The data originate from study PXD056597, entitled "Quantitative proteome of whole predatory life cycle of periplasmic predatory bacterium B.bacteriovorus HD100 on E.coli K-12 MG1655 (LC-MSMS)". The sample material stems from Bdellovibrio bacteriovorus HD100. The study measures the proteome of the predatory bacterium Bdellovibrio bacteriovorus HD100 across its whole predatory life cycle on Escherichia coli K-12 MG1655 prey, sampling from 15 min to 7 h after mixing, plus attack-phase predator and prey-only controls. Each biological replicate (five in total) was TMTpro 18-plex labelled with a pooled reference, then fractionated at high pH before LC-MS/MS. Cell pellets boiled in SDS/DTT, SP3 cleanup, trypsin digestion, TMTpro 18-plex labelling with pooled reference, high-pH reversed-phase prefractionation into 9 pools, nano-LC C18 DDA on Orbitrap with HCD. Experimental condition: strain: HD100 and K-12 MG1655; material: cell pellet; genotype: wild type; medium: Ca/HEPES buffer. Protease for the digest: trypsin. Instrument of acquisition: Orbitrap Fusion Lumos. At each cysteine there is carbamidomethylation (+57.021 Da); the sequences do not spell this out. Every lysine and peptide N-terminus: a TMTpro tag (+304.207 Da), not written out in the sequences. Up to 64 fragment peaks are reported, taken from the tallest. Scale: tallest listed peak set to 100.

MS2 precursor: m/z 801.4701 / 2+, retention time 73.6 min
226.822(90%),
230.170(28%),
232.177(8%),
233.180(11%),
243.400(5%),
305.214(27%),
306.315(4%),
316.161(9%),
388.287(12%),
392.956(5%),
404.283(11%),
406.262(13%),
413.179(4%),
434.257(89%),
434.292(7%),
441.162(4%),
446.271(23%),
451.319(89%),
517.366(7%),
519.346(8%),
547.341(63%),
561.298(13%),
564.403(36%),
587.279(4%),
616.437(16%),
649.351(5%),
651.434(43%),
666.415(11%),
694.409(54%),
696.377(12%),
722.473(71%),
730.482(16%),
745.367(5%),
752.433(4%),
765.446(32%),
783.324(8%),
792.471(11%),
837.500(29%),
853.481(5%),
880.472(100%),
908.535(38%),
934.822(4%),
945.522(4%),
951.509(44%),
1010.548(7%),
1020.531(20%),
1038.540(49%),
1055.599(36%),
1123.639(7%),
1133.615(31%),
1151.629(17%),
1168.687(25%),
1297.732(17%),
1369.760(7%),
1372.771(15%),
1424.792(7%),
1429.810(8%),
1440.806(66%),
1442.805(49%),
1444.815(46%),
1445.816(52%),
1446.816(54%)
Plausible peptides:
- ELFADASIK (99%)
Modifications: only the fixed ones; Bonds covered: 8 of 8; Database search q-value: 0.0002; Protein match: Superoxide dismutase (B9G79_07175, A0A1Z3N7C8); Position in protein: 109-117; Measured neutral mass: 1600.926 Da
Assignments: tag ion (305.214), a1 (406.262), b1 (434.257), y1-NH3 (434.292), y1 (451.319), a2 (519.346), b2 (547.341), y2 (564.403), y3 (651.434), a3 (666.415), b3 (694.409), y4 (722.473), b4 (765.446), parent-H2O++ (792.471), y5 (837.500), b5 (880.472), y6 (908.535), b6 (951.509), a7 (1010.548), b7-H2O (1020.531), b7 (1038.540), y7 (1055.599), b8-H2O (1133.615), b8 (1151.629), y8 (1168.687)